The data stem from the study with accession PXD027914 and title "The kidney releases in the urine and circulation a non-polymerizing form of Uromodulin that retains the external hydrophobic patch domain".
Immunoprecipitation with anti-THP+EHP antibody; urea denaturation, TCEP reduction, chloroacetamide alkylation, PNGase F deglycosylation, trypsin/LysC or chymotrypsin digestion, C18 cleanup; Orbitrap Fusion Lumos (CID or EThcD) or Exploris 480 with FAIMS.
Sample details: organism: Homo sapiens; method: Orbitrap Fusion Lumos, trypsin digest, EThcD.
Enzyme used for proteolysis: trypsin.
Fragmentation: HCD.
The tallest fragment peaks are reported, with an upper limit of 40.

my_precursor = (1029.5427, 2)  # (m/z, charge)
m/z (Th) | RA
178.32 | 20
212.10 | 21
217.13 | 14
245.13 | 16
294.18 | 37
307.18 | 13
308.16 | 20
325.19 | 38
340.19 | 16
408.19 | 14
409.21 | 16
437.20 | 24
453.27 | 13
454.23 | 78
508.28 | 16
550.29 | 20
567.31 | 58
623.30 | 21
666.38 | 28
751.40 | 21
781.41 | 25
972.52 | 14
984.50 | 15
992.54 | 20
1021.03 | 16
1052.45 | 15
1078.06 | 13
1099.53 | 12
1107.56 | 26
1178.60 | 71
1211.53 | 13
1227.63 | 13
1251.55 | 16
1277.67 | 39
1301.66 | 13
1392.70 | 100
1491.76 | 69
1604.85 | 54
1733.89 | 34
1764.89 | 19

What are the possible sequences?
NPLELVDVADQLKDVDFK
P(correct): 0.99
Lower-ranked matches: none in contention

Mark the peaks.
b2 = 212.10, y2 = 294.18, b3-H2O = 307.18, b3-NH3 = 308.16, b3 = 325.19, int. PLE = 340.19, y3 = 409.21, b4-NH3 = 437.20, int. PLEL = 453.27, b4 = 454.23, y4 = 508.28, b5-NH3 = 550.29, b5 = 567.31, y5 = 623.30, b6 = 666.38, y6 = 751.40, b7 = 781.41, y17^2 = 972.52, y8 = 992.54, prec-NH3^2 = 1021.03, y9 = 1107.56, y10 = 1178.60, y11 = 1277.67, y12 = 1392.70, y13 = 1491.76, y14 = 1604.85, y15 = 1733.89, b16 = 1764.89

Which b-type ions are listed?
b2, b3, b4, b5, b6, b7 and b16.

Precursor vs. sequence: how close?
Calculation gives m/z 1029.5413, hence an error of +1.3 ppm.